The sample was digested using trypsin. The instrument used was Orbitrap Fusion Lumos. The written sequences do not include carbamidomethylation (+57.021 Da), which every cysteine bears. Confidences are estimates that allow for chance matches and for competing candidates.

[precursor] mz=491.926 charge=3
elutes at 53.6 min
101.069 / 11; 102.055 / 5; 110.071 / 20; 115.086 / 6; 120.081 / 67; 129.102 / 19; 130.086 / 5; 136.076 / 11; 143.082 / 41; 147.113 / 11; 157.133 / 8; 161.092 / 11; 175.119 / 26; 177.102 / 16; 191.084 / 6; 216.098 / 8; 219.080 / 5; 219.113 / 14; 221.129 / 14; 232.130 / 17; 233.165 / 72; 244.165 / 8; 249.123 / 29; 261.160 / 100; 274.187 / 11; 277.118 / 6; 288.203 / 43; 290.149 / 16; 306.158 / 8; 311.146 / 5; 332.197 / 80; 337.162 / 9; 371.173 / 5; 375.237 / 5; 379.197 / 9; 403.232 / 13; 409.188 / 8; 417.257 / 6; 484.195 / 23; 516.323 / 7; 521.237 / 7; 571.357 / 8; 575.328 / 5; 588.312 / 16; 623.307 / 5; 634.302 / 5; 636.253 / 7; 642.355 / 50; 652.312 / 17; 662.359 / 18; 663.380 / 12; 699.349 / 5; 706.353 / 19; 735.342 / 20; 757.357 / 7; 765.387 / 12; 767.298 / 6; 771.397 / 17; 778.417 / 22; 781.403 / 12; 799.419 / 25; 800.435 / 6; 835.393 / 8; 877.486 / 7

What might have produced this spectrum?
HAQM(+15.99)LVDFVNKR [confident, 99%]

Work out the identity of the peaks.
110.071 immonium H, 120.081 immonium F, 175.119 y1, 332.197 y5 2+, 337.162 b3, 417.257 y3, 484.195 b4, 516.323 y4, 778.417 y6, 877.486 y7